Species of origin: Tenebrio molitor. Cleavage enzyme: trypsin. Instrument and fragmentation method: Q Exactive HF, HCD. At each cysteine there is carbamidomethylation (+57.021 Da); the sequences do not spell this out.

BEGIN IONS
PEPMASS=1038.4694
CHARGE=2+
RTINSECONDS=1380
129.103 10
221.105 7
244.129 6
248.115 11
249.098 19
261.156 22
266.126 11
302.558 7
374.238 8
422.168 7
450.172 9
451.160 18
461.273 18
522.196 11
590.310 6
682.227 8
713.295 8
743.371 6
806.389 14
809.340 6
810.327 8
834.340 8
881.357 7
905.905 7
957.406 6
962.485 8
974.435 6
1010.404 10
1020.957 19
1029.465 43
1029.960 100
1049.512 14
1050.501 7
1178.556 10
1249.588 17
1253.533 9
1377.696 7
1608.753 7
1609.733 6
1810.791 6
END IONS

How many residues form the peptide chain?
Length: 19 residues.

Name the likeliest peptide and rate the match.
QHSDACKAESGVSEESLNK [99%]

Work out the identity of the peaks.
261.156 -> y2, 374.238 -> y3, 461.273 -> y4, 590.310 -> y5, 806.389 -> y7, 962.485 -> y9, 1049.512 -> y10, 1178.556 -> y11, 1249.588 -> y12, 1377.696 -> y13, 1608.753 -> y15, 1810.791 -> y17, 905.905 -> y17++, 974.435 -> y18++, 266.126 -> b2, 129.103 -> y1-H2O, 244.129 -> y2-NH3, 248.115 -> b2-H2O, 249.098 -> b2-NH3, 450.172 -> b4-H2O, 451.160 -> b4-NH3, 522.196 -> b5-NH3, 682.227 -> b6-NH3, 809.340 -> b7-H2O, 810.327 -> b7-NH3, 881.357 -> b8-NH3, 1010.404 -> b9-NH3, 1253.533 -> b12-NH3, 1029.465 -> prec-H2O++, 1029.960 -> prec-NH3++

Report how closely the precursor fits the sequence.
Theoretical m/z = 1038.4686, thus error = +0.8 ppm.

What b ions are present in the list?
b2.

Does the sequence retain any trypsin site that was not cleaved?
Total missed: 1 (after K7).

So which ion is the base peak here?
Ion: prec-NH3++. m/z: 1029.960. Corresponds to the whole peptide after loss of ammonia.